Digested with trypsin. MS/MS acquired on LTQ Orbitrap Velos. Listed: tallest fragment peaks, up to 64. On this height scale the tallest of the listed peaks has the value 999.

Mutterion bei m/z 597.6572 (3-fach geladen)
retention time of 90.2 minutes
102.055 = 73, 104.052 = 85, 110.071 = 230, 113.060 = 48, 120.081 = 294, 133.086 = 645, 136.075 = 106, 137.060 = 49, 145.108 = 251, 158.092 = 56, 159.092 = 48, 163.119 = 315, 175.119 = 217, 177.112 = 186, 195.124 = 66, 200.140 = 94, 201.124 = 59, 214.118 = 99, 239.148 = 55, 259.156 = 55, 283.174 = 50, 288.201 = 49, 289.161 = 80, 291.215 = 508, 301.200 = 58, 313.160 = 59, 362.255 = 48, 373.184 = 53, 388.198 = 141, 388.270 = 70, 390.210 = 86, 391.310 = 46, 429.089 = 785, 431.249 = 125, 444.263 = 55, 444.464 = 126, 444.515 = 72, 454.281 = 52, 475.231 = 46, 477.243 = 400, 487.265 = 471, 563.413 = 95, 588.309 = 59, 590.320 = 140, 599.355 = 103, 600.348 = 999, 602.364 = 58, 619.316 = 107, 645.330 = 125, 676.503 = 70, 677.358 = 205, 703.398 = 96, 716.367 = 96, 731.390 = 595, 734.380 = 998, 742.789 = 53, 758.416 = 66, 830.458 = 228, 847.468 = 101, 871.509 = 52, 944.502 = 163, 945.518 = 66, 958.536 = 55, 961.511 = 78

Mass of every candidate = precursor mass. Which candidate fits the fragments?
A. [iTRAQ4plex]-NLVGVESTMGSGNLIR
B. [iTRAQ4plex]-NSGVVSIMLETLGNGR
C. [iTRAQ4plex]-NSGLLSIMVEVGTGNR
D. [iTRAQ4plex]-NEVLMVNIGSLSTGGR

Best fit: D
The counts of b and y ions that match are 4 for A, 2 for B, 3 for C and 16 for D.

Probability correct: 0.99
Peak annotations: {"102.055": "imm(E)", "104.052": "imm(M)", "145.108": "tag ion", "158.092": "y1-NH3", "175.119": "y1", "201.124": "internal-SL", "214.118": "internal-VN", "259.156": "b1", "289.161": "y3", "373.184": "y4-NH3", "388.198": "b2", "390.210": "y4", "477.243": "y5", "487.265": "b3", "590.320": "y6", "600.348": "b4", "677.358": "y7", "703.398": "a5", "716.367": "y8-H2O", "731.390": "b5", "734.380": "y8", "830.458": "b6", "847.468": "y9", "944.502": "b7", "961.511": "y10"}